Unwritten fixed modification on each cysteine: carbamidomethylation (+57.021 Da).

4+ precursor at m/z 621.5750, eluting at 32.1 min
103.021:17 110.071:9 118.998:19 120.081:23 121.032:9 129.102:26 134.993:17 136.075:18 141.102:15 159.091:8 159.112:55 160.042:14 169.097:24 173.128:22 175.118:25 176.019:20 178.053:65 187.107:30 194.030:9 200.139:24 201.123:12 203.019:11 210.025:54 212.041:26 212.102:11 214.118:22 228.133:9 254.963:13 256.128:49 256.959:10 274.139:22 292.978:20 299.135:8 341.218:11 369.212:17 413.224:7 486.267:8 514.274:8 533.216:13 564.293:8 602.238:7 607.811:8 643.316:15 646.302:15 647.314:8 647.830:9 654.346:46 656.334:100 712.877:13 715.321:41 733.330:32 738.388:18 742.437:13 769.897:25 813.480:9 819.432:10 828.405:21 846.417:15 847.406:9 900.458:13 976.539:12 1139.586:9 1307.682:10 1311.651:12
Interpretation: CPFGALSIVNLPSNLEKETTHR (0.99)
Modified residues: only the fixed ones | Calculated mass: 2482.2638 Da | Explained intensity: 34% | Cleavages seen: 14 of 21 | Protein: ATP-binding cassette sub-family E member 1 (Abce1, P61222) | Position in protein: 65-86 | Taxon: Mus musculus | Measured neutral mass: 2482.271 Da | Order not shown by the fragments: C1-A5, N14-L15, E16-K17, T20-H21
Peak identities:
- y1 +R, 175.12
- y3 +TH, 413.22
- y4 +T, 514.27
- y5 +E, 643.32
- y7 +EK, 900.46
- y9 2+ +NL, 564.29
- y10 2+ +S, 607.81
- y11 +P, 1311.65
- y11 2+, 656.33
- y12 2+ +L, 712.88
- y13 2+ +N, 769.90
- y14 2+ +V, 819.43
- b5, 533.22
- b6 +L, 646.30
- b7 +S, 733.33
- b8 +I, 846.42
- b7-H2O, 715.32
- b8-H2O, 828.41
- int. PSN, 299.14
- int. PFGAL, 486.27
- Imm-H, 110.07
- Imm-F, 120.08

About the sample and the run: Sample species: Mus musculus. The study asks what the late chromatoid body does in elongating mouse spermatids, by identifying proteins that interact with its marker kinase TSSK2. TSSK2 complexes were immunoprecipitated from adult mouse testis lysate in two replicates and compared with a control mouse IgG immunoprecipitation by LC-MS/MS. The sample: strain: C57BL/6; material: testis lysate; treatment: anti-TSSK2 immunoprecipitation; extract: co-immunoprecipitation on Protein G beads. Protease: trypsin. Instrument and fragmentation method: Q Exactive HF, HCD.